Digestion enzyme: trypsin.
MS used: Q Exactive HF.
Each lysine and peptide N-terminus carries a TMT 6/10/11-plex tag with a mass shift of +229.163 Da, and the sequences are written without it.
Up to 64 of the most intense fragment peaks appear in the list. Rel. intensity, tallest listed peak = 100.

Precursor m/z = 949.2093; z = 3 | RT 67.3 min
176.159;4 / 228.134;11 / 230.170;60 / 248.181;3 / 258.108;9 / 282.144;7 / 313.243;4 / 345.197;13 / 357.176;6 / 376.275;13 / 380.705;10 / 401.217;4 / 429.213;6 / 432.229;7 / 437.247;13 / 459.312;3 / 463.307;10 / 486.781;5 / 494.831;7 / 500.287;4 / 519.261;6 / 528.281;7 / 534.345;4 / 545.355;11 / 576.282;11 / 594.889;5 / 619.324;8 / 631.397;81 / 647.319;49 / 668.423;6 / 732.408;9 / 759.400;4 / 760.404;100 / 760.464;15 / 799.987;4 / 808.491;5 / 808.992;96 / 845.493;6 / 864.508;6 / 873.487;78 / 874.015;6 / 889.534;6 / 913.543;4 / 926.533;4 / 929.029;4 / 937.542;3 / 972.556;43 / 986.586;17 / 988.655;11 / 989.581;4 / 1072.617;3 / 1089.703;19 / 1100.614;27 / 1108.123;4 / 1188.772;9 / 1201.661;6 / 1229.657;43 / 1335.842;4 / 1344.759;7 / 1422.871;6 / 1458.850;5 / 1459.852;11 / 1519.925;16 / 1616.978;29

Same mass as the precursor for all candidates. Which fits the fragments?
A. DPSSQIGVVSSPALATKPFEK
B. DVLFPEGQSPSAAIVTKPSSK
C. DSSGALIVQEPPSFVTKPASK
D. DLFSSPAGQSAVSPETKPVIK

C: DSSGALIVQEPPSFVTKPASK.

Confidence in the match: very high, 99%
Peak assignments:
m/z 228.13: int. VQ
m/z 230.17: tag ion
m/z 258.11: int. QE
m/z 282.14: int. PPS
m/z 345.20: b1+
m/z 357.18: int. VQE
m/z 376.28: y1+
m/z 429.21: int. PPSF
m/z 432.23: b2+
m/z 459.31: int. TK
m/z 463.31: y2+
m/z 494.83: y5++
m/z 519.26: b3+
m/z 528.28: int. PPSFV
m/z 534.35: y3+
m/z 545.36: y6++
m/z 576.28: b4+
m/z 594.89: y7++
m/z 619.32: a5+
m/z 631.40: y4+
m/z 647.32: b5+
m/z 668.42: y8++
m/z 732.41: a6+
m/z 760.40: b6+
m/z 760.46: y10++
m/z 799.99: y11-H2O++
m/z 808.99: y11++
m/z 845.49: a7+
m/z 864.51: y12-H2O++
m/z 873.49: b7+
m/z 889.53: int. PSFVTK
m/z 929.03: y13-NH3++
m/z 937.54: y13++
m/z 972.56: b8+
m/z 988.66: y5+
m/z 1072.62: a9+
m/z 1089.70: y6+
m/z 1100.61: b9+
m/z 1108.12: b17++
m/z 1188.77: y7+
m/z 1201.66: a10+
m/z 1229.66: b10+
m/z 1335.84: y8+
m/z 1422.87: y9+
m/z 1519.93: y10+
m/z 1616.98: y11+